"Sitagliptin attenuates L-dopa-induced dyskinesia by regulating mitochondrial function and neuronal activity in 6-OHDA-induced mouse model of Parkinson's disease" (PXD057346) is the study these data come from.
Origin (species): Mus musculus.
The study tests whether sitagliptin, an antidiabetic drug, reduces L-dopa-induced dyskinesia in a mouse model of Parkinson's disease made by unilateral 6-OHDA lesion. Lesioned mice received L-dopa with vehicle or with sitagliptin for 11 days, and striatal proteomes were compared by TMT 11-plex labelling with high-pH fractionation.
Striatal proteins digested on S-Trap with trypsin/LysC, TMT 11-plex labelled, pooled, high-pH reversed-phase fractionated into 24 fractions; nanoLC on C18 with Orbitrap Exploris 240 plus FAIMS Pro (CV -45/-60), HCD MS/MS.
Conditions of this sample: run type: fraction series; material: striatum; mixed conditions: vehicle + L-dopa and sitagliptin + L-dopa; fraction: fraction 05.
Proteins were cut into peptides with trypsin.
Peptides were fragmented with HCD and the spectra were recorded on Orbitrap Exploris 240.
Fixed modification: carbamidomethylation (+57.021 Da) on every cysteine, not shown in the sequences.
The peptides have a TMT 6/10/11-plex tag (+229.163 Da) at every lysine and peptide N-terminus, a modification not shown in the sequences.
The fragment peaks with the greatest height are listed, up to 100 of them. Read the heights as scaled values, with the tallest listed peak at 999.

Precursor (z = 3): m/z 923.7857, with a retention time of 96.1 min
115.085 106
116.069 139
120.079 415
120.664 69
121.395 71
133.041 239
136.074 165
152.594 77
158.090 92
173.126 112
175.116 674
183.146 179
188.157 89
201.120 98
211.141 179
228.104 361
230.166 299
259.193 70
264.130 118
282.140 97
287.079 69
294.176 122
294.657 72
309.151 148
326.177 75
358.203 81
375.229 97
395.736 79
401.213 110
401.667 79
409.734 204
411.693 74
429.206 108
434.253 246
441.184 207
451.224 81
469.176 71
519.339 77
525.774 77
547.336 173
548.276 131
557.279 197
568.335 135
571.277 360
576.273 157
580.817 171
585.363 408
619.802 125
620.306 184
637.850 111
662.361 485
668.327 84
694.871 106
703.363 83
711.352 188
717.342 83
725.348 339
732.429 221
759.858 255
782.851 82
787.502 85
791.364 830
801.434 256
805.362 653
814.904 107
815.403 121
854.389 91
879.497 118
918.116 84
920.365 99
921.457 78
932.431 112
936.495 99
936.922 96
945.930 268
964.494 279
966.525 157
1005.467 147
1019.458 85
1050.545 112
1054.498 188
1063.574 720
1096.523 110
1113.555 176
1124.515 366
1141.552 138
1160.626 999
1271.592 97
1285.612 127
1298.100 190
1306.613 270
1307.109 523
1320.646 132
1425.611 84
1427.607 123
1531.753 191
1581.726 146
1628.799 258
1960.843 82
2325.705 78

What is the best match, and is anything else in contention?
GFLDRYCPPNCPPSFFPITVR
Certainty: 0.99

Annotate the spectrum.
1160.626 (y(10)), 1063.574 (y(9)), 175.116 (y(1)), 805.362 (b(11)++), 662.361 (b(4)), 120.079 (immonium F), 585.363 (y(5)), 1124.515 (b(7)-NH3), 571.277 (b(7)++), 725.348 (b(10)++), 230.166 (cleaved tag), 964.494 (b(6)-NH3), 945.930 (b(14)++), 1628.799 (y(14)), 801.434 (b(5)-NH3), 434.253 (b(2)), 133.041 (immonium C(cam)), 732.429 (y(6)), 409.734 (b(5)++), 1531.753 (y(13)), 1054.498 (y(17)++), 620.306 (b(8)++ isotope), 183.146 (int. PI-CO), 211.141 (int. PI), 1113.555 (a(7)), 547.336 (b(3)), 580.817 (y(10)++), 136.074 (immonium Y), 966.525 (y(8)), 576.273 (int. PPSFF), 309.151 (int. PPN), 1141.552 (b(7)), 568.335 (y(5)-NH3), 1320.646 (y(11)), 548.276 (int. LDRY), 619.802 (b(8)++), 815.403 (y(14)++ isotope), 264.130 (int. PPS-H2O), 879.497 (y(7)), 173.126 (int. TV-CO), 429.206 (int. PPSF), 814.904 (y(14)++), 201.120 (int. TV), 375.229 (y(3)), 282.140 (int. PPS), 936.922 (b(14)-H2O++), 158.090 (y(1)-NH3), 1019.458 (b(15)++), 918.116 (precursor-NH3+++), 668.327 (b(9)++), 358.203 (y(3)-NH3), 519.339 (a(3)), 469.176 (int. CPPN), 259.193 (a(1))

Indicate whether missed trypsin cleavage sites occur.
1, on the C-terminal side of R5.

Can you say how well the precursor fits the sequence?
The theoretical value, m/z 923.7996, yields a relative error of -15.1 ppm.

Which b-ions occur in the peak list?
b2, b3, b4, b5, b7, b8, b9, b10, b11, b14 and b15.

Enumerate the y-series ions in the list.
y1, y3, y5, y6, y7, y8, y9, y10, y11, y13, y14 and y17.